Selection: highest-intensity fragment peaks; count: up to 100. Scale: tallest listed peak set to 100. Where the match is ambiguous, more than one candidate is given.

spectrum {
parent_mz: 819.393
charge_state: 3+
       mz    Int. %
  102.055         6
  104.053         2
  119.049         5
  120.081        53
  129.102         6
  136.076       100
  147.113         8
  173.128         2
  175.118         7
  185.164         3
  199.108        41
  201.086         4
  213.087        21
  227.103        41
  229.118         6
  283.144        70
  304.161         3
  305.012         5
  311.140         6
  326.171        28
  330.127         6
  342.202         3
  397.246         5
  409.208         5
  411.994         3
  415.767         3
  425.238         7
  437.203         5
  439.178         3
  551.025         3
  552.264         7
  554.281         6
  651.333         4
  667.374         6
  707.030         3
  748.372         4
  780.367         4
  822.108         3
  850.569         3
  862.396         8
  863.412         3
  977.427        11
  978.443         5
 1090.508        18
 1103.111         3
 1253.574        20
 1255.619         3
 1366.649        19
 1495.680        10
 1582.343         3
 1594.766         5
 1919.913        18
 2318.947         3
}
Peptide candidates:
1. YFPEPDLVELYIDDEWKER - 99%
Chemical formula: C115H162N24O36; Monoisotopic mass: 2455.1584 Da; Source protein: Aspartyl/glutamyl-tRNA(Asn/Gln) amidotransferase subunit B (gatB, O30509); Order not shown by the fragments: Y1-F2, P3-E4, P5-L7, D14-K17
Marked peaks:
y1: 175.12
y2: 304.16
y7: 977.43
y9: 1253.57
y11: 1495.68
y15: 1919.91
b2: 311.14
b7: 862.40
b9: 1090.51
b11: 1366.65
b13: 1594.77
a2: 283.14
int PE-CO: 199.11
int PD: 213.09
int PE: 227.10
int DL: 229.12
int PDL: 326.17
int LVE: 342.20
int PDLV: 425.24
int PEPD: 439.18
int PEPDL: 552.26
int PDLVE: 554.28
int PEPDLV: 651.33
immonium E: 102.06
immonium F: 120.08
immonium Y: 136.08

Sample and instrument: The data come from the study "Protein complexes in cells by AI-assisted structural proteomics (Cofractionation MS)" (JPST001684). Organism of origin: Bacillus subtilis subsp. subtilis str. 168. Conditions of this sample: strain: 168. Protease: trypsin. Note that the instrument was Q Exactive.